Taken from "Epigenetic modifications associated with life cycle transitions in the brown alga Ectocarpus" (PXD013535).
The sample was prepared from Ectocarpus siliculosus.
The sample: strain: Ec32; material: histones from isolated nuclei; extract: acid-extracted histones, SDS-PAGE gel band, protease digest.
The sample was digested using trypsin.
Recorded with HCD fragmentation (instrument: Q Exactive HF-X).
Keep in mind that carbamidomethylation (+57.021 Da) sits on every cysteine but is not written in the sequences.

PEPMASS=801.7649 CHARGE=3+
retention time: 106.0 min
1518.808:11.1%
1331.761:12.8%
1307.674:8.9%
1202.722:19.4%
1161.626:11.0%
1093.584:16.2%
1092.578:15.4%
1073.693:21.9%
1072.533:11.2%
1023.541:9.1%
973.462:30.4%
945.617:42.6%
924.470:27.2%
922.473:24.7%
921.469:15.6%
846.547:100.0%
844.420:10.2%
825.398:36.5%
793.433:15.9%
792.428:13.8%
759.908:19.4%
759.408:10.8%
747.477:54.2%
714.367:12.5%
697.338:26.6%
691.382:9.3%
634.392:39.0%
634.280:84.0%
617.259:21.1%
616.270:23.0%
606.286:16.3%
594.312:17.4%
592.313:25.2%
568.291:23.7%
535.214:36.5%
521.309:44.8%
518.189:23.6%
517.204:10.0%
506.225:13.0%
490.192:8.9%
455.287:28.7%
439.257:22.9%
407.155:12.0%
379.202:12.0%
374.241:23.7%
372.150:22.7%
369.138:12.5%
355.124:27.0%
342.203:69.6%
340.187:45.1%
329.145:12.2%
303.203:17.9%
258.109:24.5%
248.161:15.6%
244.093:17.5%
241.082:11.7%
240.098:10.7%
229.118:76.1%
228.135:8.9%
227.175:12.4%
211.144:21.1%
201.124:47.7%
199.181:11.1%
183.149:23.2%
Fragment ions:
y3 +GVK: 303.203
y4 +A: 374.241
y5 +F: 521.309
y6 +L: 634.392
y7 +I: 747.477
y8 +V: 846.547
y9 +V: 945.617
y11 +EQ: 1202.722
y12 +E: 1331.761
b2 +QD: 244.093
b3 +Q: 372.150
b4 +Y: 535.214
b5 +V: 634.280
b7 +PL: 844.420
b8 +E: 973.462
b9 +V: 1072.533
b3-17: 355.124
b4-18: 517.204
b4-17: 518.189
b5-18: 616.270
b5-17: 617.259
a5: 606.286
int PL-28: 183.149
int IL-28: 199.181
int PL: 211.144
int IL: 227.175
int QV: 228.135
int EQ-18: 240.098
int EQ: 258.109
int PLE: 340.187
int DQY: 407.155
int VPLE: 439.257
int DQYV: 506.225
int PLEVEE: 697.338
Putative peptide: QDQYVPLEVEEQVVILFAGVK
Match confidence: 99%
Alternatives: none close
Mods: none
Elemental formula: C111H175N25O34
Monoisotopic mass: 2402.2733 Da
Precursor mass error: -0.2 ppm
Protein match: ATP synthase subunit alpha (Esi_0026_0111, D8LJM3)
Measured neutral mass: 2402.273 Da
Probable second peptide in the scan: DLLLLDVTPLSQGIETVGGVMTK [z=3] - b2 229.118, y2 248.161, b3 342.203, y3 379.202, b4 455.287, y6 592.313, y7 691.382, y8 792.428, y9 921.469